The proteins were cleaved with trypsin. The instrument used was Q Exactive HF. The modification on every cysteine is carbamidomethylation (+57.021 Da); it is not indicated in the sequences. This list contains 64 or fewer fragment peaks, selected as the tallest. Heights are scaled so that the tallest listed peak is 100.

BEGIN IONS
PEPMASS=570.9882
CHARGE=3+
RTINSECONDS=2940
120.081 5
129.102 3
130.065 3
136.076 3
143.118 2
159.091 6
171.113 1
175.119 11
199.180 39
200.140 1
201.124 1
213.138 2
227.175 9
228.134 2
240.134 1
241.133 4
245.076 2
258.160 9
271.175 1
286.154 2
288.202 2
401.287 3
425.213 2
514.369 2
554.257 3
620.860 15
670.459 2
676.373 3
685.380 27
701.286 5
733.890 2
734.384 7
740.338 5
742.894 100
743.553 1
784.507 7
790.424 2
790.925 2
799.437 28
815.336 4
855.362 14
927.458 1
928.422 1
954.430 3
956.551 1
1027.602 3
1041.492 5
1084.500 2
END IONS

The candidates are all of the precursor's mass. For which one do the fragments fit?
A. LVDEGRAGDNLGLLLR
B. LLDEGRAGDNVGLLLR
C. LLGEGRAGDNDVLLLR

B
How many b and y ions match? 5 for A, 14 for B and 7 for C.

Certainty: 0.99
Assigned peaks: internal-GL-CO (143.118) | internal-GL (171.113) | y1 (175.119) | a2 (199.180) | b2 (227.175) | internal-DE (245.076) | y2-NH3 (271.175) | y2 (288.202) | y3 (401.287) | y4 (514.369) | y12++ (620.860) | y6 (670.459) | y13-H2O++ (676.373) | y13++ (685.380) | y14-H2O++ (733.890) | y14-NH3++ (734.384) | y14++ (742.894) | y7 (784.507) | y15-H2O++ (790.424) | y15-NH3++ (790.925) | y15++ (799.437) | b9 (927.458) | y9 (956.551) | b10 (1041.492)